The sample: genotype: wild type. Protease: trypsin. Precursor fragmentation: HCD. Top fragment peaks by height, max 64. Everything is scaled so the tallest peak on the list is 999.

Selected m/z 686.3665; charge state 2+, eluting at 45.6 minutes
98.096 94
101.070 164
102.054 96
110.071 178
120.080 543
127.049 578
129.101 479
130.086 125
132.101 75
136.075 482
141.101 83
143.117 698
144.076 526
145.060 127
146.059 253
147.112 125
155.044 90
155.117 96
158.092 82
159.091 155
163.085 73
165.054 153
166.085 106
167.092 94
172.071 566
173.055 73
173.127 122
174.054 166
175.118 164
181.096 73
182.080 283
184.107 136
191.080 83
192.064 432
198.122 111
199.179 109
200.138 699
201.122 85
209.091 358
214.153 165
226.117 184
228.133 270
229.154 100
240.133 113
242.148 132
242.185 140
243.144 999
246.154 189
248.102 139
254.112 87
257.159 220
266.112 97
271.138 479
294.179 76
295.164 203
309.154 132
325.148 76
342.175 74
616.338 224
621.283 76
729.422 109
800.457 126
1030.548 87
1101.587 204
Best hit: (cam)-NVATEALGALEAR (likely, 75%)
Assigned peaks:
98.096 94 none
101.070 164 none
102.054 96 Imm-E
110.071 178 none
120.080 543 none
127.049 578 none
129.101 479 none
130.086 125 none
132.101 75 none
136.075 482 none
141.101 83 none
143.117 698 none
144.076 526 a1
145.060 127 none
146.059 253 none
147.112 125 none
155.044 90 none
155.117 96 none
158.092 82 y1-NH3
159.091 155 none
163.085 73 none
165.054 153 none
166.085 106 none
167.092 94 none
172.071 566 b1
173.055 73 none
173.127 122 none
174.054 166 none
175.118 164 y1
181.096 73 none
182.080 283 none
184.107 136 none
191.080 83 none
192.064 432 none
198.122 111 none
199.179 109 none
200.138 699 none
201.122 85 none
209.091 358 none
214.153 165 none
226.117 184 none
228.133 270 none
229.154 100 none
240.133 113 none
242.148 132 int(ALG)
242.185 140 none
243.144 999 a2
246.154 189 y2
248.102 139 none
254.112 87 b2-NH3
257.159 220 none
266.112 97 none
271.138 479 b2
294.179 76 none
295.164 203 none
309.154 132 none
325.148 76 b3-NH3
342.175 74 b3
616.338 224 y6
621.283 76 none
729.422 109 y7
800.457 126 y8
1030.548 87 y10
1101.587 204 y11